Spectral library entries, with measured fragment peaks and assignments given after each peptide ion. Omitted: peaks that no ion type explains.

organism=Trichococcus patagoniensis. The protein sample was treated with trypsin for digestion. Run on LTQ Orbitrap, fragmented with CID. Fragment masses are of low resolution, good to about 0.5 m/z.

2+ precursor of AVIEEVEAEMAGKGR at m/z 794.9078
moz=417.32 RelativeIntensity=25 annotation=y4
moz=488.31 RelativeIntensity=22 annotation=y5
moz=541.95 RelativeIntensity=22 annotation=b5
moz=588.87 RelativeIntensity=11 annotation=y11^2
moz=619.37 RelativeIntensity=41 annotation=y6
moz=641.27 RelativeIntensity=14 annotation=b6
moz=653.26 RelativeIntensity=33 annotation=y12^2
moz=709.92 RelativeIntensity=100 annotation=y13^2
moz=748.27 RelativeIntensity=35 annotation=y7
moz=749.39 RelativeIntensity=10 annotation=y7 isotope
moz=785.70 RelativeIntensity=50 annotation=parent-18^2
moz=819.40 RelativeIntensity=64 annotation=y8
moz=820.59 RelativeIntensity=10 annotation=y8 isotope
moz=948.42 RelativeIntensity=95 annotation=y9
moz=949.52 RelativeIntensity=15 annotation=y9 isotope
moz=1047.41 RelativeIntensity=60 annotation=y10
moz=1048.60 RelativeIntensity=16 annotation=y10 isotope
moz=1176.38 RelativeIntensity=29 annotation=y11
moz=1305.52 RelativeIntensity=26 annotation=y12
ID confidence: 99%

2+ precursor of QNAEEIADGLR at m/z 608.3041
moz=314.32 RelativeIntensity=5 annotation=b3
moz=345.23 RelativeIntensity=3 annotation=y3
moz=425.44 RelativeIntensity=10 annotation=b4-18
moz=531.22 RelativeIntensity=16 annotation=y5
moz=599.24 RelativeIntensity=100 annotation=parent-18^2
moz=644.50 RelativeIntensity=8 annotation=y6
moz=667.35 RelativeIntensity=3 annotation=b6-18
moz=773.46 RelativeIntensity=11 annotation=y7
moz=853.45 RelativeIntensity=3 annotation=b8-18
ID confidence: 99%

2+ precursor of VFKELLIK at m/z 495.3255
moz=246.85 RelativeIntensity=39 annotation=b2
moz=372.13 RelativeIntensity=21 annotation=y6^2
moz=372.88 RelativeIntensity=37 annotation=y3
moz=445.82 RelativeIntensity=50 annotation=y7^2
moz=615.10 RelativeIntensity=20 annotation=y5
moz=725.28 RelativeIntensity=17 annotation=y6-18
moz=743.18 RelativeIntensity=100 annotation=y6
moz=843.41 RelativeIntensity=40 annotation=b7
ID confidence: 99%

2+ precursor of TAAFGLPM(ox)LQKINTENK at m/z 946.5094
moz=533.22 RelativeIntensity=7 annotation=a6
moz=543.08 RelativeIntensity=17 annotation=b6-18
moz=561.08 RelativeIntensity=8 annotation=b6
moz=605.20 RelativeIntensity=8 annotation=y5
moz=751.36 RelativeIntensity=17 annotation=y13^2
moz=825.07 RelativeIntensity=22 annotation=y14^2
moz=860.35 RelativeIntensity=10 annotation=y15^2
moz=974.36 RelativeIntensity=7 annotation=y8
moz=1087.34 RelativeIntensity=8 annotation=y9
moz=1313.41 RelativeIntensity=9 annotation=y11-18
moz=1314.37 RelativeIntensity=14 annotation=y11-17
moz=1315.48 RelativeIntensity=7 annotation=y11-17 isotope
moz=1331.32 RelativeIntensity=100 annotation=y11
moz=1332.50 RelativeIntensity=54 annotation=y11 isotope
moz=1501.51 RelativeIntensity=8 annotation=y13
moz=1502.58 RelativeIntensity=10 annotation=b14
ID confidence: 99%

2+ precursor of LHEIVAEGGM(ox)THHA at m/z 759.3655
moz=251.15 RelativeIntensity=18 annotation=b2
moz=362.24 RelativeIntensity=9 annotation=b3-18
moz=380.23 RelativeIntensity=31 annotation=b3
moz=493.09 RelativeIntensity=31 annotation=b4
moz=564.10 RelativeIntensity=8 annotation=a5
moz=592.10 RelativeIntensity=54 annotation=b5
moz=593.14 RelativeIntensity=7 annotation=b5 isotope
moz=634.34 RelativeIntensity=13 annotation=y12^2
moz=663.24 RelativeIntensity=36 annotation=b6
moz=669.10 RelativeIntensity=13 annotation=y6
moz=702.86 RelativeIntensity=26 annotation=y13^2
moz=714.64 RelativeIntensity=35 annotation=b13^2
moz=726.17 RelativeIntensity=71 annotation=y7
moz=750.22 RelativeIntensity=29 annotation=parent-18^2
moz=792.34 RelativeIntensity=55 annotation=b7
moz=837.23 RelativeIntensity=13 annotation=y8-18
moz=849.20 RelativeIntensity=12 annotation=b8
moz=855.26 RelativeIntensity=51 annotation=y8
moz=856.35 RelativeIntensity=7 annotation=y8 isotope
moz=906.34 RelativeIntensity=11 annotation=b9
moz=926.14 RelativeIntensity=100 annotation=y9
moz=927.18 RelativeIntensity=10 annotation=y9 isotope
moz=1025.35 RelativeIntensity=80 annotation=y10
moz=1026.36 RelativeIntensity=11 annotation=y10 isotope
moz=1053.24 RelativeIntensity=8 annotation=b10
moz=1138.34 RelativeIntensity=54 annotation=y11
moz=1249.31 RelativeIntensity=7 annotation=y12-18
moz=1267.31 RelativeIntensity=68 annotation=y12
moz=1268.47 RelativeIntensity=9 annotation=y12 isotope
ID confidence: 99%